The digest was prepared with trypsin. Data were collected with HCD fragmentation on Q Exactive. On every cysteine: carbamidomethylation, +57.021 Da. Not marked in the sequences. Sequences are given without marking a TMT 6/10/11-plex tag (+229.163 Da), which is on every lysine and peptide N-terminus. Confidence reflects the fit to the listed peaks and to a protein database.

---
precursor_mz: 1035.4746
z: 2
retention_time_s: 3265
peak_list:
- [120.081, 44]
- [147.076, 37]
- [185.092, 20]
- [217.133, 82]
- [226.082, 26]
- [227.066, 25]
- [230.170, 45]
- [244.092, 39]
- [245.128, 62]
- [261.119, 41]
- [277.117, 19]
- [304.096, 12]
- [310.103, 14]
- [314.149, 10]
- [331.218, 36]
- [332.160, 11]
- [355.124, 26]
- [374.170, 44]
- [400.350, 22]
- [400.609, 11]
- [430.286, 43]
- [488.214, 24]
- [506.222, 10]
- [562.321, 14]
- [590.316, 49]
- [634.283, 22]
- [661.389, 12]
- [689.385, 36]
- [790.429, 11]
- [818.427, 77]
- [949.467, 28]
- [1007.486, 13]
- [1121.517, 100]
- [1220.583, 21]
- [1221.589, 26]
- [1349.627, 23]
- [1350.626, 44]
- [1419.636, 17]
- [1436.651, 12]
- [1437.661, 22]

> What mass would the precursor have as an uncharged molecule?
It comes to 2068.935 Da, via (m/z − 1.00728) × 2.

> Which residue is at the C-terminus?
Glutamine (Q)

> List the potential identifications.
TVCVEMGDVESPFENQ
Match confidence: high, 99%

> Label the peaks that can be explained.
120.081	imm F
147.076	y(1)+
185.092	int(SP)
217.133	int(PF-CO)
230.170	intact tag
244.092	y(2)-NH3+
245.128	int(PF)
261.119	y(2)+
277.117	int(FE)
304.096	int(MGD)
314.149	int(SPF-H2O)
331.218	b(1)+
332.160	int(SPF)
374.170	int(PFE)
430.286	b(2)+
488.214	int(VCVE)
562.321	a(3)+
590.316	b(3)+
634.283	y(5)+
661.389	a(4)+
689.385	b(4)+
790.429	a(5)+
818.427	b(5)+
949.467	b(6)+
1121.517	b(8)+
1220.583	b(9)+
1221.589	b(9)+ isotope
1349.627	b(10)+
1436.651	b(11)+

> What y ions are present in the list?
y1, y2 and y5.

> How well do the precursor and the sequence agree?
With a calculated m/z of 1035.4715, the error comes to +3.0 ppm.

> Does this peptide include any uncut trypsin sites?
No missed cleavages.